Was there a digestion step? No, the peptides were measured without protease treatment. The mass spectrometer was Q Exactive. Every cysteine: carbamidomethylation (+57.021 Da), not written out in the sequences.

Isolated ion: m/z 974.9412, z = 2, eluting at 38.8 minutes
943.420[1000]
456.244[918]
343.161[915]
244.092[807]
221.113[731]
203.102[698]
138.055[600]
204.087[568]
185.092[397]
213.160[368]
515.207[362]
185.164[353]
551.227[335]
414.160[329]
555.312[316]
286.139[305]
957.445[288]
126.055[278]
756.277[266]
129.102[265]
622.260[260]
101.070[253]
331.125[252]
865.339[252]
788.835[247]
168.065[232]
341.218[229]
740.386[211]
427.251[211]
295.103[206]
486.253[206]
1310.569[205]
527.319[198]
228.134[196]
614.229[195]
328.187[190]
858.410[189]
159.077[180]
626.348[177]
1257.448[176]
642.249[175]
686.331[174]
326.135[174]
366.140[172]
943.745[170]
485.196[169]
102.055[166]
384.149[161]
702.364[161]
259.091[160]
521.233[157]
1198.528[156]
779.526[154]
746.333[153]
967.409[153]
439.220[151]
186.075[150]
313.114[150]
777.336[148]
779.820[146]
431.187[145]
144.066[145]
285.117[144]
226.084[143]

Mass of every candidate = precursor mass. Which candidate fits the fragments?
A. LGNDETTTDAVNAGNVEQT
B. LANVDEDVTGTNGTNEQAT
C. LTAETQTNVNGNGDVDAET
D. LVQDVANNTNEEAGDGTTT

D, i.e. LVQDVANNTNEEAGDGTTT.

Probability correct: 0.99
Interpreted peaks: 101.070 immonium Q, 102.055 y1-18, 185.164 a2, 203.102 y2-18, 213.160 b2, 221.113 y2, 244.092 int. AGD, 286.139 int. DVA, 331.125 int. GDGT, 341.218 b3, 343.161 int. VQD, 439.220 b4-17, 456.244 b4, 527.319 a5, 551.227 y6, 555.312 b5, 622.260 y7, 626.348 b6, 740.386 b7, 1310.569 b12-17